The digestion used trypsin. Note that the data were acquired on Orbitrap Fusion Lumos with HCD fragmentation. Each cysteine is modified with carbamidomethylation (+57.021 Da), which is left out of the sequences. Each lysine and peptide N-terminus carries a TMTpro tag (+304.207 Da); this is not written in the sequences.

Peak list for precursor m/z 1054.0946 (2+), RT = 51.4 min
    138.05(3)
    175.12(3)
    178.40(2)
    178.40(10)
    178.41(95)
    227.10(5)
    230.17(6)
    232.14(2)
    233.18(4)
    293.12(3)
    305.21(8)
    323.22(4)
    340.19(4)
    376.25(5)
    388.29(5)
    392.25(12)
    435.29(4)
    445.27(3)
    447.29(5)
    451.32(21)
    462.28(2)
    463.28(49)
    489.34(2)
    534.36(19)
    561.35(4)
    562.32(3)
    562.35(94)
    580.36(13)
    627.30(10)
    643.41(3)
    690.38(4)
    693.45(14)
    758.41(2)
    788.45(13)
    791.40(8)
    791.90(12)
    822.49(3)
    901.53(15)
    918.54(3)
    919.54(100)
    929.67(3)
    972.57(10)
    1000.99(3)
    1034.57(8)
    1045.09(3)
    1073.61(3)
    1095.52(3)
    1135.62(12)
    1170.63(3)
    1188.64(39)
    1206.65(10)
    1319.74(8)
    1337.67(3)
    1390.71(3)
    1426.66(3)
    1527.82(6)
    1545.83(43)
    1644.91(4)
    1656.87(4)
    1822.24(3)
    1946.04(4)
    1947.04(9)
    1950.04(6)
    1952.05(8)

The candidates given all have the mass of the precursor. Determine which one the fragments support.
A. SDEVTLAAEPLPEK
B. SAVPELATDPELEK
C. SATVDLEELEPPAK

Option B. Matched b and y ions by option: 5 for A, 21 for B and 5 for C.

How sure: 99%
Assignments: y1 (451.32); y2 (580.36); y3 (693.45); y4 (822.49); y5 (919.54); y6 (1034.57); y7 (1135.62); y8 (1206.65); y9 (1319.74); y11 (1545.83); y12 (1644.91); b1 (392.25); b2 (463.28); b3 (562.35); b5 (788.45); b6 (901.53); b7 (972.57); b8 (1073.61); b9 (1188.64); b12 (1527.82); b13 (1656.87); b2-H2O (445.27); b9-H2O (1170.63); a2 (435.29); a3 (534.36); precursor-H2O 2+ (1045.09); internal PE (227.10); internal PEL (340.19); internal PELATD (627.30); tag ion (305.21)